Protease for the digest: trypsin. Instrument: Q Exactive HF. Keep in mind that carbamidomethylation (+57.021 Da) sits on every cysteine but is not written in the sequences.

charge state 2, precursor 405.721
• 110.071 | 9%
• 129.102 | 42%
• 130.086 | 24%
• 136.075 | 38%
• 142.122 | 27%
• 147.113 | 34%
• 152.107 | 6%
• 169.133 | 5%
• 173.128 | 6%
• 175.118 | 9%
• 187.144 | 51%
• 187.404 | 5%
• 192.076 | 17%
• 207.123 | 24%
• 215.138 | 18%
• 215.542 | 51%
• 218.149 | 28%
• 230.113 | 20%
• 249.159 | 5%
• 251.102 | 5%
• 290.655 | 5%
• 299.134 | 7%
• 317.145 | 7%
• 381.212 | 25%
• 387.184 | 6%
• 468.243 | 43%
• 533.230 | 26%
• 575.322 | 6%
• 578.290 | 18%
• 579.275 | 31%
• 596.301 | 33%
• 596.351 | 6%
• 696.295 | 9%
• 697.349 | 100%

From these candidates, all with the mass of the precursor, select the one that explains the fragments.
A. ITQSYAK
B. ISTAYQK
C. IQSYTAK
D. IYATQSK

Answer A: ITQSYAK. Matching b and y ions: 7 for A, 2 for B, 3 for C and 2 for D.

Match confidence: 0.99
Identified fragments:
y1-H2O	129.102
y1-NH3	130.086
immonium Y	136.075
y1	147.113
a2	187.144
b2	215.138
y2	218.149
internal-TQ	230.113
internal-SY	251.102
internal-TQS-H2O	299.134
internal-TQS	317.145
y3	381.212
y4	468.243
y5-H2O	578.290
y5-NH3	579.275
y5	596.301
y6	697.349